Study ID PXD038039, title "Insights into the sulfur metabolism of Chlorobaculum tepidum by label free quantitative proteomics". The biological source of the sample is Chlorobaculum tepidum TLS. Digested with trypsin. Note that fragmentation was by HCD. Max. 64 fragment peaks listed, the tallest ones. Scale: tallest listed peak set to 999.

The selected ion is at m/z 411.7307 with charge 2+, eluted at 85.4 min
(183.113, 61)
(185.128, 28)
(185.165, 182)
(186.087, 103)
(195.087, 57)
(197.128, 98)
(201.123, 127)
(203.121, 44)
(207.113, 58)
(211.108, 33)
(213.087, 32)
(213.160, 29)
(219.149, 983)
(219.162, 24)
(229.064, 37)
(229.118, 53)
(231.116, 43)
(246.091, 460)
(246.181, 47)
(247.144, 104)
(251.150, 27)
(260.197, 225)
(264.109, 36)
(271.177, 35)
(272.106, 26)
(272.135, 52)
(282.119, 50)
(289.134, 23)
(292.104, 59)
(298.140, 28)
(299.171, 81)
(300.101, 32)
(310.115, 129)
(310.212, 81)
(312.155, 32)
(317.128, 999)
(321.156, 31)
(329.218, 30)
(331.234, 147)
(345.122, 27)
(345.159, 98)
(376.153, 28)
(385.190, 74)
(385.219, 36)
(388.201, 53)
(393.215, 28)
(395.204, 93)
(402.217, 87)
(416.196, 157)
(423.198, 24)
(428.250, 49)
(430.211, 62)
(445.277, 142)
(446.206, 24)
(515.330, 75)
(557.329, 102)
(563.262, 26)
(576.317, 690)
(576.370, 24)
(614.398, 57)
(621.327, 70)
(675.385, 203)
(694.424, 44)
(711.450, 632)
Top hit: FVMNAIK
Reliability: almost certain
Modifications: none; Molecular formula: C38H63N9O9S; Explained intensity: 52%; Backbone bonds with an ion: 5 of 6; Species: Chlorobaculum tepidum; Observed mass: 821.447 Da
Annotated peaks: 219.15 (a2), 247.14 (b2), 260.20 (y2), 299.17 (int(NAI)), 317.13 (int(MNA)), 331.23 (y3), 345.16 (int(VMN)), 416.20 (int(VMNA)), 428.25 (y4-NH3), 430.21 (int(MNAI)), 445.28 (y4), 563.26 (b5), 576.32 (y5), 675.39 (y6)